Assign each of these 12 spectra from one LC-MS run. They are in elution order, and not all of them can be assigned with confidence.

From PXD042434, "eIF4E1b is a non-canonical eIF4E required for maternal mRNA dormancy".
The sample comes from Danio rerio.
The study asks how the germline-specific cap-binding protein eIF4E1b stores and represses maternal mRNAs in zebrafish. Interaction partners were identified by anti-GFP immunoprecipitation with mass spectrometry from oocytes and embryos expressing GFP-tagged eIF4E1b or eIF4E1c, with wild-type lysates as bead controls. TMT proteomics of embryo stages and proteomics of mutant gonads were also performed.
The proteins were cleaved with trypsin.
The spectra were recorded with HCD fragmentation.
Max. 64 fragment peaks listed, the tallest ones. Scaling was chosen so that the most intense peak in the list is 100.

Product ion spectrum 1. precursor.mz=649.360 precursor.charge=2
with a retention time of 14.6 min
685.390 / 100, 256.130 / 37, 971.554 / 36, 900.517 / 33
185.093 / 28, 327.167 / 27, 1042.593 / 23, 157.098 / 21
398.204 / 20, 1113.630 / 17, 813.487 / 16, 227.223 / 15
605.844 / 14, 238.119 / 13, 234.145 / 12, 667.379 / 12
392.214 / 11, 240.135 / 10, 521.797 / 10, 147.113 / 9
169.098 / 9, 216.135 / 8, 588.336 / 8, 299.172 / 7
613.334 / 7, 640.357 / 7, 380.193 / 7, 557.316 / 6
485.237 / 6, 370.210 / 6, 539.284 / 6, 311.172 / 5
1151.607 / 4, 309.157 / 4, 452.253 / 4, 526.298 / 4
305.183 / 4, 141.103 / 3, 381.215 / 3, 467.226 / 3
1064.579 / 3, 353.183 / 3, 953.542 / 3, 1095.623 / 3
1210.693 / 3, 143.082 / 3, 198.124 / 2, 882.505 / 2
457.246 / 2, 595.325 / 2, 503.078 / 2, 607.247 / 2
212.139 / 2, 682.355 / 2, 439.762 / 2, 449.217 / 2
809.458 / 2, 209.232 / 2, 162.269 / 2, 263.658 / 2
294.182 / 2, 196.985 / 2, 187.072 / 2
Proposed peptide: SPAAASKPPVSASK [confident, 99%]
Calculated monoisotopic mass: 1296.7038 Da; Measured neutral mass: 1296.705 Da; Order taken from the database: P9-V10
What each peak is:
m/z 147.113: y1+
m/z 234.145: y2+
m/z 305.183: y3+
m/z 392.214: y4+
m/z 588.336: y6+
m/z 685.390: y7+
m/z 813.487: y8+
m/z 900.517: y9+
m/z 971.554: y10+
m/z 1042.593: y11+
m/z 521.797: y11++
m/z 1113.630: y12+
m/z 557.316: y12++
m/z 605.844: y13++
m/z 185.093: b2+
m/z 256.130: b3+
m/z 327.167: b4+
m/z 398.204: b5+
m/z 485.237: b6+
m/z 613.334: b7+
m/z 1064.579: b12+
m/z 1151.607: b13+
m/z 216.135: y2-H2O+
m/z 667.379: y7-H2O+
m/z 882.505: y9-H2O+
m/z 953.542: y10-H2O+
m/z 1095.623: y12-H2O+
m/z 238.119: b3-H2O+
m/z 309.157: b4-H2O+
m/z 380.193: b5-H2O+
m/z 467.226: b6-H2O+
m/z 595.325: b7-H2O+
m/z 157.098: a2+
m/z 299.172: a4+
m/z 370.210: a5+
m/z 640.357: prec-H2O++
m/z 141.103: internal PA-CO
m/z 143.082: internal AA
m/z 169.098: internal PA
m/z 240.135: internal PAA
m/z 294.182: internal PPV
m/z 311.172: internal PAAA
m/z 381.215: internal PPVS
m/z 452.253: internal PPVSA
m/z 526.298: internal PAAASK
m/z 539.284: internal PPVSAS

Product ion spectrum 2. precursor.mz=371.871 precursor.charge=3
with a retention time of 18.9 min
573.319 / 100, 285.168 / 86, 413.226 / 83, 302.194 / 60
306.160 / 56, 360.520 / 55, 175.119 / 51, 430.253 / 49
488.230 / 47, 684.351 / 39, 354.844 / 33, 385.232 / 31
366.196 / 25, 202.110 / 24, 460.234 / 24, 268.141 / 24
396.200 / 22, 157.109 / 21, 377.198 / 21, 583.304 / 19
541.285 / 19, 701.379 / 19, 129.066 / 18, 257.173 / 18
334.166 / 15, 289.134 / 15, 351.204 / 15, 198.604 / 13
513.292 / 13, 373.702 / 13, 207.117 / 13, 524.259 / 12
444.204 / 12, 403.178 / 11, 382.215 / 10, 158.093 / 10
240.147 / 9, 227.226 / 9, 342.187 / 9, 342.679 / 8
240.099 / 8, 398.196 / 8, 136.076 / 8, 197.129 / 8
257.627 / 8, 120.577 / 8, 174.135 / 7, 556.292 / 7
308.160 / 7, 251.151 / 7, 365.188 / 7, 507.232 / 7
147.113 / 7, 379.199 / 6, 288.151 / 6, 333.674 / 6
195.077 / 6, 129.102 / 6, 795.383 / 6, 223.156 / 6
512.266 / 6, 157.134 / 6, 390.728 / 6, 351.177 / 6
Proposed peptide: RQQQLT[Dehydrated]AMR [fairly confident, 90%]
Calculated monoisotopic mass: 1112.5873 Da; Measured neutral mass: 1112.591 Da; Order taken from the database: R1-Q2
What each peak is:
m/z 175.119: y1+
m/z 306.160: y2+
m/z 377.198: y3+
m/z 460.234: y4+
m/z 573.319: y5+
m/z 701.379: y6+
m/z 285.168: b2+
m/z 413.226: b3+
m/z 207.117: b3++
m/z 541.285: b4+
m/z 157.109: y1-H2O+
m/z 158.093: y1-NH3+
m/z 288.151: y2-H2O+
m/z 289.134: y2-NH3+
m/z 556.292: y5-NH3+
m/z 684.351: y6-NH3+
m/z 342.187: y6-H2O++
m/z 342.679: y6-NH3++
m/z 268.141: b2-NH3+
m/z 396.200: b3-NH3+
m/z 198.604: b3-NH3++
m/z 524.259: b4-NH3+
m/z 257.173: a2+
m/z 385.232: a3+
m/z 513.292: a4+
m/z 366.196: prec-NH3+++
m/z 197.129: internal LT[Dehydrated]

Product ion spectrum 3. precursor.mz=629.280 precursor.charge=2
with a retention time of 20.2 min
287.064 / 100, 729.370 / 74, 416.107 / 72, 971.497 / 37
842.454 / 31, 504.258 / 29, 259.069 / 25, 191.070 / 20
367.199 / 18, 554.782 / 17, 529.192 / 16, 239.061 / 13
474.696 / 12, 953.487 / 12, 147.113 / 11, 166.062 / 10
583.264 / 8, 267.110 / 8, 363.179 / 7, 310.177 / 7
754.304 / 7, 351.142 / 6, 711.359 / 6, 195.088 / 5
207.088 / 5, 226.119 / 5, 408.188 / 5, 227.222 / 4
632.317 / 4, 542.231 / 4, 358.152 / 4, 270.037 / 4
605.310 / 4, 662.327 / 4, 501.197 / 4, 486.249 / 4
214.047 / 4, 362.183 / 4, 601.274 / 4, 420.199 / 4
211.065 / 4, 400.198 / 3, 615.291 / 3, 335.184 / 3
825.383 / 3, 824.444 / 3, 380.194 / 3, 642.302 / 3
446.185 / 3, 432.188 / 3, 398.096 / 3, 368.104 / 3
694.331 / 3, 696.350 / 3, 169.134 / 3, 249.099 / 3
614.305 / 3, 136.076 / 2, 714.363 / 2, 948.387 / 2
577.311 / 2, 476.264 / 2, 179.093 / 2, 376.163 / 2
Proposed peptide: C[+45.9877]HELPQHGYK [fairly confident, 90%]
Measured neutral mass: 1256.545 Da
What each peak is:
m/z 147.113: y1+
m/z 310.177: y2+
m/z 367.199: y3+
m/z 504.258: y4+
m/z 632.317: y5+
m/z 729.370: y6+
m/z 842.454: y7+
m/z 971.497: y8+
m/z 486.249: y8++
m/z 554.782: y9++
m/z 287.064: b2+
m/z 416.107: b3+
m/z 529.192: b4+
m/z 754.304: b6+
m/z 446.185: b7++
m/z 948.387: b8+
m/z 474.696: b8++
m/z 615.291: y5-NH3+
m/z 953.487: y8-H2O+
m/z 398.096: b3-H2O+
m/z 259.069: a2+
m/z 501.197: a4+
m/z 195.088: internal HG
m/z 226.119: internal PQ
m/z 249.099: internal HE-H2O
m/z 267.110: internal HE
m/z 358.152: internal HGY
m/z 362.183: internal HEL-H2O
m/z 363.179: internal PQH
m/z 380.194: internal HEL
m/z 420.199: internal PQHG
m/z 476.264: internal LPQH
m/z 583.264: internal PQHGY
m/z 136.076: immonium Y

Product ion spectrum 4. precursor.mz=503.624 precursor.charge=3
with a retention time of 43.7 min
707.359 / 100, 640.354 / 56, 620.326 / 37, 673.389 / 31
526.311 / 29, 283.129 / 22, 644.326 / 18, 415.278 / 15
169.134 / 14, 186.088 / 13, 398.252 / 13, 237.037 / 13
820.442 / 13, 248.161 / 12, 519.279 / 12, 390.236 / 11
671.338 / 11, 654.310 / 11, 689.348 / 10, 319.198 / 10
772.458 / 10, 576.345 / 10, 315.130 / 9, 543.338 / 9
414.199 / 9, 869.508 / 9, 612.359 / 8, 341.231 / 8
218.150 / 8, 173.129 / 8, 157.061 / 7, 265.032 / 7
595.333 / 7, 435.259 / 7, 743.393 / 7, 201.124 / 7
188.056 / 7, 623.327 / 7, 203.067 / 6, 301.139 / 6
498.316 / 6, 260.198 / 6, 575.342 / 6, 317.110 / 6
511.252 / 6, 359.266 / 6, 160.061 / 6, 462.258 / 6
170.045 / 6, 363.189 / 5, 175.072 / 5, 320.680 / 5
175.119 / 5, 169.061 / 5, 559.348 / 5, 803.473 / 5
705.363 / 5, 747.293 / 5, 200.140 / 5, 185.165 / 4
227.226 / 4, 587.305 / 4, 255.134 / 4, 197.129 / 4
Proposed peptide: RALGQNPVNAEVLK [confident, 99%]
Calculated monoisotopic mass: 1507.8471 Da; Measured neutral mass: 1507.850 Da; Order taken from the database: R1-L3, A10-E11, L13-K14
What each peak is:
m/z 260.198: y2+
m/z 359.266: y3+
m/z 559.348: y5+
m/z 673.389: y6+
m/z 772.458: y7+
m/z 869.508: y8+
m/z 435.259: y8++
m/z 341.231: b3+
m/z 398.252: b4+
m/z 526.311: b5+
m/z 640.354: b6+
m/z 320.680: b6++
m/z 623.327: b6-NH3+
m/z 498.316: a5+
m/z 612.359: a6+
m/z 315.130: internal NAE
m/z 414.199: internal VNAE
m/z 511.252: internal PVNAE

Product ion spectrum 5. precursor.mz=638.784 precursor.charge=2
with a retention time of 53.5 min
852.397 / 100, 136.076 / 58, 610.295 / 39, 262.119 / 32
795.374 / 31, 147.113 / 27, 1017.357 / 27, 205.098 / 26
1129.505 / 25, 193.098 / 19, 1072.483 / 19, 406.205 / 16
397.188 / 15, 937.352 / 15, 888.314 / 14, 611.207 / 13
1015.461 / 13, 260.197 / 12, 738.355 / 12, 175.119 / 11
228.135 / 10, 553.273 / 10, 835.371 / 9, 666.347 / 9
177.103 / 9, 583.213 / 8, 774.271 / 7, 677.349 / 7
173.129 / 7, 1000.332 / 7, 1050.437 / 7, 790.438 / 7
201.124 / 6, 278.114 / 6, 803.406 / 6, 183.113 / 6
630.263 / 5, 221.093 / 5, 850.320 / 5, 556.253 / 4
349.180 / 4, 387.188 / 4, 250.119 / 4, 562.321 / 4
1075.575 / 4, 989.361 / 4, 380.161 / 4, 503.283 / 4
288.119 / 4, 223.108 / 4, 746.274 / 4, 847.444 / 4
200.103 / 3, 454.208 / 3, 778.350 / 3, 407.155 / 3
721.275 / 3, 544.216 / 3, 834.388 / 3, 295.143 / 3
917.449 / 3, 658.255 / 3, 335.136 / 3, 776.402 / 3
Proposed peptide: FGGYGGQGFGSSR [fairly confident, 90%]
Calculated monoisotopic mass: 1275.5632 Da; Measured neutral mass: 1275.553 Da; Order taken from the database: none
What each peak is:
m/z 175.119: y1+
m/z 349.180: y3+
m/z 406.205: y4+
m/z 553.273: y5+
m/z 610.295: y6+
m/z 738.355: y7+
m/z 795.374: y8+
m/z 852.397: y9+
m/z 1015.461: y10+
m/z 1072.483: y11+
m/z 1129.505: y12+
m/z 205.098: b2+
m/z 262.119: b3+
m/z 778.350: y8-NH3+
m/z 834.388: y9-H2O+
m/z 835.371: y9-NH3+
m/z 556.253: y12-H2O++
m/z 177.103: a2+
m/z 193.098: internal GY-CO
m/z 221.093: internal GY
m/z 278.114: internal GGY
m/z 335.136: internal GGYG
m/z 136.076: immonium Y

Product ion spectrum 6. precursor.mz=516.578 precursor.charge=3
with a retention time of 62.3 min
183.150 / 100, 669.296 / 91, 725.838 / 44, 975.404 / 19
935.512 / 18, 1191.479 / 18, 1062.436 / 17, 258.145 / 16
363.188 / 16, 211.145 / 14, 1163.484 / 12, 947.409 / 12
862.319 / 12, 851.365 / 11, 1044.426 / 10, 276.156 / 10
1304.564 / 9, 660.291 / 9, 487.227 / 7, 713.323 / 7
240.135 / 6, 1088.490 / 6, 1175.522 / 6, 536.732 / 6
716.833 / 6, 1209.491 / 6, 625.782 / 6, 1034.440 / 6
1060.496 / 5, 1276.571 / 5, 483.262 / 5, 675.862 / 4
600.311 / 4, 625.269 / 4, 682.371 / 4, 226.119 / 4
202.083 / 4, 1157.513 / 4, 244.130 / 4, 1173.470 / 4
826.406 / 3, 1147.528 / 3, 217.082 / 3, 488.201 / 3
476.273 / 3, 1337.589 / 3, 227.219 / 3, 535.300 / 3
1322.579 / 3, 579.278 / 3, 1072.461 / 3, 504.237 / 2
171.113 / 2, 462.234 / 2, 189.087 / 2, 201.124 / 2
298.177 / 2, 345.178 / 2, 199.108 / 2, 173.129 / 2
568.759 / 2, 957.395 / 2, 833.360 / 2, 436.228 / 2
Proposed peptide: PISNERPEC[+45.9877]LSEK [fairly confident, 90%]
Measured neutral mass: 1546.712 Da
What each peak is:
m/z 276.156: y2+
m/z 363.188: y3+
m/z 476.273: y4+
m/z 625.269: y5+
m/z 851.365: y7+
m/z 504.237: y8++
m/z 568.759: y9++
m/z 625.782: y10++
m/z 1337.589: y11+
m/z 669.296: y11++
m/z 725.838: y12++
m/z 211.145: b2+
m/z 298.177: b3+
m/z 462.234: b8++
m/z 1072.461: b9+
m/z 536.732: b9++
m/z 258.145: y2-H2O+
m/z 345.178: y3-H2O+
m/z 833.360: y7-H2O+
m/z 660.291: y11-H2O++
m/z 716.833: y12-H2O++
m/z 183.150: a2+
m/z 173.129: internal IS-CO
m/z 189.087: internal SE-CO
m/z 201.124: internal IS
m/z 202.083: internal SN
m/z 217.082: internal SE
m/z 487.227: internal SNER

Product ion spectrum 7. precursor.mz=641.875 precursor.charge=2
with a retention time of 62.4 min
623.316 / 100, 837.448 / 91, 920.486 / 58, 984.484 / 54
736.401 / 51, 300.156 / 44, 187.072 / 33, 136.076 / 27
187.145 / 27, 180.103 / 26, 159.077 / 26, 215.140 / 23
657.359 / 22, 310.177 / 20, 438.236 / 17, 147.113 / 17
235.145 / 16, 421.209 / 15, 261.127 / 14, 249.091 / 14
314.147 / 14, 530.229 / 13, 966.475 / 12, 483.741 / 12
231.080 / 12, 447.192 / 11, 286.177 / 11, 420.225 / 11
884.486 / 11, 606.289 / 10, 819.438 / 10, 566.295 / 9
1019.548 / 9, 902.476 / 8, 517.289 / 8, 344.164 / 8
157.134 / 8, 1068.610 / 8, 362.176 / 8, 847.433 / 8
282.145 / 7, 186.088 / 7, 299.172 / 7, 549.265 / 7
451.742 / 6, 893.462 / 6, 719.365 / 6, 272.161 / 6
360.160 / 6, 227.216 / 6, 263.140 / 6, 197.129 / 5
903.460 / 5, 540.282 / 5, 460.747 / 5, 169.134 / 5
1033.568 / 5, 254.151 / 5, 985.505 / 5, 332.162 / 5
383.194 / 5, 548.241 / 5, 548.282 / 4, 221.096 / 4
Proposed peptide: TLAINIPQSTPK [tentative, 50%]
Measured neutral mass: 1281.735 Da
What each peak is:
m/z 147.113: y1+
m/z 657.359: y6+
m/z 884.486: y8+
m/z 1068.610: y10+
m/z 215.140: b2+
m/z 286.177: b3+
m/z 197.129: b2-H2O+
m/z 187.145: a2+

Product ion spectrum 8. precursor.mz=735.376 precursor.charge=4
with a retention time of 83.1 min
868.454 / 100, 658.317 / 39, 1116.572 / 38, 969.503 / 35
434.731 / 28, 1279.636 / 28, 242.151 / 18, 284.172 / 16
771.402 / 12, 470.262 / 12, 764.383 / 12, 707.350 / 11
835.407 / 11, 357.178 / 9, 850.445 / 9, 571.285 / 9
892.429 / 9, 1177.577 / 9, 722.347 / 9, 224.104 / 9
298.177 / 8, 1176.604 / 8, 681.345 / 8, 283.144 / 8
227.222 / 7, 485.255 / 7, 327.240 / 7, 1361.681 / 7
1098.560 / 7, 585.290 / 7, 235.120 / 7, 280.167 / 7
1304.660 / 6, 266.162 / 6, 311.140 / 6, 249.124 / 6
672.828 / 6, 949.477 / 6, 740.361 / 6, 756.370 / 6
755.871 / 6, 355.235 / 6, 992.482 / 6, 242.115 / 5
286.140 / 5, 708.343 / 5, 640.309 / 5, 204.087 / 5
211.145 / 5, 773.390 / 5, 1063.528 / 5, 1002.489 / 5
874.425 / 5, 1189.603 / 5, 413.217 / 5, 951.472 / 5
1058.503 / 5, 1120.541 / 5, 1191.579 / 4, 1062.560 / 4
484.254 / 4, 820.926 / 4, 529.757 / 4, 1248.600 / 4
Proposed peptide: LAGLDPHTGSLNQGPSLYFTPISSAEHK with an M+1 precursor [confident, 99%]
Calculated monoisotopic mass: 2936.4668 Da; Measured neutral mass: 2937.475 Da (M+1 peak); Order taken from the database: L1-G3, P6-S10, P15-S16, H27-K28
What each peak is:
m/z 284.172: y2+
m/z 413.217: y3+
m/z 484.254: y4+
m/z 571.285: y5+
m/z 658.317: y6+
m/z 771.402: y7+
m/z 868.454: y8+
m/z 434.731: y8++
m/z 969.503: y9+
m/z 485.255: y9++
m/z 1116.572: y10+
m/z 1279.636: y11+
m/z 242.151: b3+
m/z 355.235: b4+
m/z 470.262: b5+
m/z 949.477: b10+
m/z 1062.560: b11+
m/z 1176.604: b12+
m/z 1304.660: b13+
m/z 1361.681: b14+
m/z 681.345: b14++
m/z 773.390: b16++
m/z 266.162: y2-H2O+
m/z 850.445: y8-H2O+
m/z 1098.560: y10-H2O+
m/z 1177.577: y22-NH3++
m/z 672.828: b14-NH3++
m/z 764.383: b16-H2O++
m/z 820.926: b17-H2O++
m/z 327.240: a4+
m/z 211.145: internal PI
m/z 224.104: internal GPS-H2O
m/z 235.120: internal PH
m/z 242.115: internal GPS
m/z 249.124: internal FT
m/z 280.167: internal PSL-H2O
m/z 283.144: internal YF-CO
m/z 286.140: internal GLD
m/z 298.177: internal PSL
m/z 311.140: internal YF
m/z 357.178: internal AGLD
m/z 585.290: internal PISSAE

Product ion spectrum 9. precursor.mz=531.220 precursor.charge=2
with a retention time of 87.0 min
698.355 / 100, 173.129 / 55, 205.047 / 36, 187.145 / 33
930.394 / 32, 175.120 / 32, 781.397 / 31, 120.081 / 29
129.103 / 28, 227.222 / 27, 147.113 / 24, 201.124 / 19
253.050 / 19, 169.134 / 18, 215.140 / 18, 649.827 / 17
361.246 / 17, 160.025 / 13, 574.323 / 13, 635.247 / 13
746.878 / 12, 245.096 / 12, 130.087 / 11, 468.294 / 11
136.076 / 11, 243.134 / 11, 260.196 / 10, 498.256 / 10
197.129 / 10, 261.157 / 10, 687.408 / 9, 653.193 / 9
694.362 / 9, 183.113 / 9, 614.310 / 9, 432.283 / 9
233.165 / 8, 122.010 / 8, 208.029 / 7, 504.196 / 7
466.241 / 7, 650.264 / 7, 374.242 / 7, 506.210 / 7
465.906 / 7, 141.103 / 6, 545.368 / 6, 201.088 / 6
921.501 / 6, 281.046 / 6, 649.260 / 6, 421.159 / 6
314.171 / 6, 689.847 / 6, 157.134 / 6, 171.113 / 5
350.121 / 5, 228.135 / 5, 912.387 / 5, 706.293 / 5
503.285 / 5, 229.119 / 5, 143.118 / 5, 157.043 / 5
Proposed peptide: MC[+45.9877]SC[+45.9877]LATLK [fairly confident, 90%]
Measured neutral mass: 1060.425 Da
What each peak is:
m/z 147.113: y1+
m/z 260.196: y2+
m/z 361.246: y3+
m/z 432.283: y4+
m/z 545.368: y5+
m/z 694.362: y6+
m/z 781.397: y7+
m/z 930.394: y8+
m/z 281.046: b2+
m/z 129.103: y1-H2O+
m/z 130.087: y1-NH3+
m/z 912.387: y8-H2O+
m/z 253.050: a2+

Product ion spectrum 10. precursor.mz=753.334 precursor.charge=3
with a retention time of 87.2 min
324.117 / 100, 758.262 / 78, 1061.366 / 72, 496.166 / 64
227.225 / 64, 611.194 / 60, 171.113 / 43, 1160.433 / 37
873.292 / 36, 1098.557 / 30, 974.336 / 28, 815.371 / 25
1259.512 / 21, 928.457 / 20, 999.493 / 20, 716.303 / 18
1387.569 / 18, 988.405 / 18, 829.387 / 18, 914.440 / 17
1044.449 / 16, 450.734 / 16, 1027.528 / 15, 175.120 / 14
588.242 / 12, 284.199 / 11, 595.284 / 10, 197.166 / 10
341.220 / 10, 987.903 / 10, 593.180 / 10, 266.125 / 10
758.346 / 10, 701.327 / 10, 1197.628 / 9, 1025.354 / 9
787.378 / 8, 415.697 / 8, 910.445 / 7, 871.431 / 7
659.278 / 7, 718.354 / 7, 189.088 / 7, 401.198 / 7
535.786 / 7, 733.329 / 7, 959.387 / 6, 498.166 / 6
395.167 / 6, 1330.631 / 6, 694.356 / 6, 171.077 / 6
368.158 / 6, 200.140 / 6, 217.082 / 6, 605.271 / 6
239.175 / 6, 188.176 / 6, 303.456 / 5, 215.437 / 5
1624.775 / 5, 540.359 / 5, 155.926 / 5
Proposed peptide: GILGYTEHQVVSTDFN[+0.9840]GDC[+45.9877]R [fairly confident, 90%]
Measured neutral mass: 2256.980 Da
What each peak is:
m/z 175.120: y1+
m/z 324.117: y2+
m/z 496.166: y4+
m/z 611.194: y5+
m/z 758.262: y6+
m/z 873.292: y7+
m/z 974.336: y8+
m/z 1061.366: y9+
m/z 1160.433: y10+
m/z 1259.512: y11+
m/z 1387.569: y12+
m/z 959.387: y16++
m/z 987.903: y17++
m/z 1044.449: y18++
m/z 171.113: b2+
m/z 284.199: b3+
m/z 341.220: b4+
m/z 871.431: b8+
m/z 999.493: b9+
m/z 1098.557: b10+
m/z 1197.628: b11+
m/z 593.180: y5-H2O+
m/z 171.077: internal ST-H2O
m/z 189.088: internal ST
m/z 217.082: internal TD
m/z 266.125: internal HQ
m/z 368.158: internal TEH
m/z 395.167: internal EHQ
m/z 988.405: y17++ M+1

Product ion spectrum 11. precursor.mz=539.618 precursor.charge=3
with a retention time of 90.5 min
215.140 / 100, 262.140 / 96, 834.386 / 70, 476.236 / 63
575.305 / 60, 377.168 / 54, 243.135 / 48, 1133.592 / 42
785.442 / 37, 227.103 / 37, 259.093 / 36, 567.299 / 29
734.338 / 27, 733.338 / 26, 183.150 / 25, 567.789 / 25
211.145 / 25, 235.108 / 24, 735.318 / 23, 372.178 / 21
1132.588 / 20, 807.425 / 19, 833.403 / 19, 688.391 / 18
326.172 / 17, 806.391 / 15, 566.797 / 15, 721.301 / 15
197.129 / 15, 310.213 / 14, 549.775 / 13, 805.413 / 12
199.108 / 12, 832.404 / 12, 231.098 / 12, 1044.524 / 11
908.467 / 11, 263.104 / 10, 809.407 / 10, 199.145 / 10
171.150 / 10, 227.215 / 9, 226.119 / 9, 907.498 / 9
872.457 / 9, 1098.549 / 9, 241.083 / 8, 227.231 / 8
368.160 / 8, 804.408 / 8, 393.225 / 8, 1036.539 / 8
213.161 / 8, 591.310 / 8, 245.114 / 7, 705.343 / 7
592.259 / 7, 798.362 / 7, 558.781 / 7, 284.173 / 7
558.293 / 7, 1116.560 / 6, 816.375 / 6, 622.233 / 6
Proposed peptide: IEEIPEVPLVVDDK, carrying a sodium ion in place of a proton (+21.982 Da) at an undetermined site [fairly confident, 90%]
Measured neutral mass: 1615.832 Da
What each peak is:
m/z 262.140: y2+
m/z 377.168: y3+
m/z 476.236: y4+
m/z 575.305: y5+
m/z 688.391: y6+
m/z 785.442: y7+
m/z 393.225: y7++
m/z 1132.588: y10+
m/z 566.797: y10++
m/z 243.135: b2+
m/z 372.178: b3+
m/z 733.338: b6+
m/z 832.404: b7+
m/z 245.114: y2-NH3+
m/z 215.140: a2+
m/z 705.343: a6+
m/z 804.408: a7+
m/z 171.150: internal VV-CO
m/z 183.150: internal IP-CO
m/z 197.129: internal VP
m/z 199.145: internal VV
m/z 211.145: internal IP
m/z 213.161: internal LV
m/z 231.098: internal EE-CO
m/z 241.083: internal EE-H2O
m/z 259.093: internal EE
m/z 310.213: internal VPL
m/z 558.293: internal PE[Cation:Na]VPL

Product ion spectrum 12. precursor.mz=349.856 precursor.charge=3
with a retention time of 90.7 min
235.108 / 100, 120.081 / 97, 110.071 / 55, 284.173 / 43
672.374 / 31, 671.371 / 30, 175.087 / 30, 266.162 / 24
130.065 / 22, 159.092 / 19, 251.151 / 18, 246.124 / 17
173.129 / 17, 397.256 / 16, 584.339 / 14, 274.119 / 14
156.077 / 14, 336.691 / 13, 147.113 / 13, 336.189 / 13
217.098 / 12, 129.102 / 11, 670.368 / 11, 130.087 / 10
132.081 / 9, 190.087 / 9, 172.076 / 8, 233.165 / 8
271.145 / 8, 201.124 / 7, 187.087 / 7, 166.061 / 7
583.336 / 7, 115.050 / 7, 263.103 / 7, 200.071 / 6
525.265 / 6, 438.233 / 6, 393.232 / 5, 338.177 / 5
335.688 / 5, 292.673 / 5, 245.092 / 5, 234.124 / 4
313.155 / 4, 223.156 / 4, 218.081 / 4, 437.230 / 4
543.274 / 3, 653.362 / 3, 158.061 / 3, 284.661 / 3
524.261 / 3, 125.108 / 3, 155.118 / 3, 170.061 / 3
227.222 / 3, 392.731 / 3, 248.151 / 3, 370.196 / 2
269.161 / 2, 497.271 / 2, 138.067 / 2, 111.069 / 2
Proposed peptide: DFLSWIHK with an M+2 precursor [confident, 99%]
Calculated monoisotopic mass: 1044.5393 Da; Measured neutral mass: 1046.546 Da (M+2 peak); Order taken from the database: D1-F2
What each peak is:
m/z 147.113: y1+
m/z 284.173: y2+
m/z 397.256: y3+
m/z 583.336: y4+
m/z 670.368: y5+
m/z 335.688: y5++
m/z 263.103: b2+
m/z 129.102: y1-H2O+
m/z 130.087: y1-NH3+
m/z 266.162: y2-H2O+
m/z 245.092: b2-H2O+
m/z 235.108: a2+
m/z 173.129: internal LS-CO
m/z 201.124: internal LS
m/z 223.156: internal IH-CO
m/z 246.124: internal SW-CO
m/z 251.151: internal IH
m/z 274.119: internal SW
m/z 437.230: internal WIH
m/z 524.261: internal SWIH
m/z 110.071: immonium H
m/z 120.081: immonium F
m/z 159.092: immonium W
m/z 336.189: y5++ M+1
m/z 336.691: y5++ M+2
m/z 525.265: internal SWIH M+1
m/z 584.339: y4+ M+1
m/z 671.371: y5+ M+1
m/z 672.374: y5+ M+2